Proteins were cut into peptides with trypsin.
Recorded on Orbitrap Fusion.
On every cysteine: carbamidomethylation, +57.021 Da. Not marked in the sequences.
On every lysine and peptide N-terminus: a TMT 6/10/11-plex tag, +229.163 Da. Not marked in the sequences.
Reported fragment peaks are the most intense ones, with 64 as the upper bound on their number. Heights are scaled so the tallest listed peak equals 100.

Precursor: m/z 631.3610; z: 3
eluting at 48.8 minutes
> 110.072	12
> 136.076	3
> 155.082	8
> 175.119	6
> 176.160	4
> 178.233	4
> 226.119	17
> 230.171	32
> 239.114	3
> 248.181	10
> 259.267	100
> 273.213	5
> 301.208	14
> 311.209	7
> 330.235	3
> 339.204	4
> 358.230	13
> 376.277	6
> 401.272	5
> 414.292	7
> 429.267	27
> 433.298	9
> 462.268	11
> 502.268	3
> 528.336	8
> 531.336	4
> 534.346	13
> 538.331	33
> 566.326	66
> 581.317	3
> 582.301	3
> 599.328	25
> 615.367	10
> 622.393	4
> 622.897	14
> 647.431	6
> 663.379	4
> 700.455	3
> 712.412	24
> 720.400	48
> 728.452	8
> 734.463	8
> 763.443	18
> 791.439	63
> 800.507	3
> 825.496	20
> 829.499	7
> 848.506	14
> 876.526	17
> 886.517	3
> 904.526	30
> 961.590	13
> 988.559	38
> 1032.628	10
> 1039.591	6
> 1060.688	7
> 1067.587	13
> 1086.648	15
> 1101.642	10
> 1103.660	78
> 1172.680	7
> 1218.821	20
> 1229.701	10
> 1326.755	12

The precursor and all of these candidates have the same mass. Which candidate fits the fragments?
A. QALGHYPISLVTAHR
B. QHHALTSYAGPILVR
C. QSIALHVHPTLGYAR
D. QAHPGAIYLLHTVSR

The answer is D, QAHPGAIYLLHTVSR.

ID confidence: 99%
What each peak is: {"y1": 175.119, "y4": 462.268, "y5": 599.328, "y6": 712.412, "y7": 825.496, "y8": 988.559, "y9": 1101.642, "y10": 1172.680, "y11": 1229.701, "y12": 1326.755, "b1": 358.230, "b2": 429.267, "b3": 566.326, "b4": 663.379, "b5": 720.400, "b6": 791.439, "b7": 904.526, "b8": 1067.587, "y5-H2O": 581.317, "y5-NH3": 582.301, "b7-H2O": 886.517, "a1": 330.235, "a2": 401.272, "a3": 538.331, "a6": 763.443, "a7": 876.526, "a8": 1039.591, "internal PG": 155.082, "internal PGA": 226.119, "internal HT": 239.114, "internal PGAI": 339.204, "internal PGAIY": 502.268, "imm H": 110.072, "imm Y": 136.076, "whole tag": 230.171}